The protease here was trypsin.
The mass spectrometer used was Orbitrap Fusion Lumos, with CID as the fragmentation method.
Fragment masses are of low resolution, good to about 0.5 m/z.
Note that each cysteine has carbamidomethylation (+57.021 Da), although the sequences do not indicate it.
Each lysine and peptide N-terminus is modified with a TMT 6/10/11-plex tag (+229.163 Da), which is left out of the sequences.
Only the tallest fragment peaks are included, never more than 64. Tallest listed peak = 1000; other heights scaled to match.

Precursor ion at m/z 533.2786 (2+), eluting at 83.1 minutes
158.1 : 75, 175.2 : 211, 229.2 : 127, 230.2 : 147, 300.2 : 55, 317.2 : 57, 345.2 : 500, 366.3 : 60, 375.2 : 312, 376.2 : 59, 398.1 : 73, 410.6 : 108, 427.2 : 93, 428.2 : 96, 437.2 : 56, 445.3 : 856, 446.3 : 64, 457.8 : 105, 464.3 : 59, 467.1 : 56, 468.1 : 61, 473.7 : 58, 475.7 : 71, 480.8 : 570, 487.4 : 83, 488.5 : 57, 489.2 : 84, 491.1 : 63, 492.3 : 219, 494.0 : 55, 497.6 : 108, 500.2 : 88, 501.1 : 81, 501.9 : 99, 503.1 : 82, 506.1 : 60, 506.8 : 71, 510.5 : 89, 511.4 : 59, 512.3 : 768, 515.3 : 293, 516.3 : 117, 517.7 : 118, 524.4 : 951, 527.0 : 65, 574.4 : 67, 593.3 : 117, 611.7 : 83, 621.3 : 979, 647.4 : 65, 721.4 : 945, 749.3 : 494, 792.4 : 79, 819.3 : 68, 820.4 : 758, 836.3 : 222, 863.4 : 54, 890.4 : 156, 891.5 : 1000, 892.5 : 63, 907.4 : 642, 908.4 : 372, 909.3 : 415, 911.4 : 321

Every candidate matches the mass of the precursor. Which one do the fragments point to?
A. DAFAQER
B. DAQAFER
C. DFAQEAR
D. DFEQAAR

(D)
Matched b and y ions per candidate: 5 for A, 4 for B, 9 for C and 11 for D.

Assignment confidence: confident
Peak assignments: 158.1 y1-NH3, 175.2 y1, 229.2 y2-NH3, 300.2 y3-NH3, 345.2 b1, 427.2 y4-H2O, 428.2 y4-NH3, 445.3 y4, 446.3 y4 13C, 464.3 a2, 492.3 b2, 524.4 p-H2O++, 574.4 y5, 593.3 a3, 621.3 b3, 721.4 y6, 749.3 b4, 792.4 a5, 820.4 b5, 863.4 a6, 891.5 b6, 892.5 b6 13C